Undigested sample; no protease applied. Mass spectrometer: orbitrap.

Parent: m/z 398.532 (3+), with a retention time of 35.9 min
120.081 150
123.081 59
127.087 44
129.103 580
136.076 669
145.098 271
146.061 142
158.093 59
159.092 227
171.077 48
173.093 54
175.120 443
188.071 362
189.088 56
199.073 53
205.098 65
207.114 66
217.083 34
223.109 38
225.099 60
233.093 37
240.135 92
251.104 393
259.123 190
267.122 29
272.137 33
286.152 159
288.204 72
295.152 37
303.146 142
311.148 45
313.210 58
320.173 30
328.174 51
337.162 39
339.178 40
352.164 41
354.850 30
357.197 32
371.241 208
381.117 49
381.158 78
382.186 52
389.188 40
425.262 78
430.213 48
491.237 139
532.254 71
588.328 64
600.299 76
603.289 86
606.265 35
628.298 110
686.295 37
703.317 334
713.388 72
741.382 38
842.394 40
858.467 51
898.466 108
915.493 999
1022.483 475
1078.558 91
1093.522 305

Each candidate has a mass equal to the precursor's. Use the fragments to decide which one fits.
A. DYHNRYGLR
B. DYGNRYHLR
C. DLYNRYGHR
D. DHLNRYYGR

Option B. The number of matched b and y ions is 5 for A, 8 for B, 3 for C and 2 for D.

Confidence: 0.99
Annotated peaks:
mz,ion
136.08,Imm-Y
158.09,y1-NH3
175.12,y1
251.10,a2
286.15,y4-NH3^2
288.20,y2
328.17,int GNR
425.26,y3
491.24,int YGNR
588.33,y4
606.27,b5
858.47,y6
898.47,y7-NH3
915.49,y7
1078.56,y8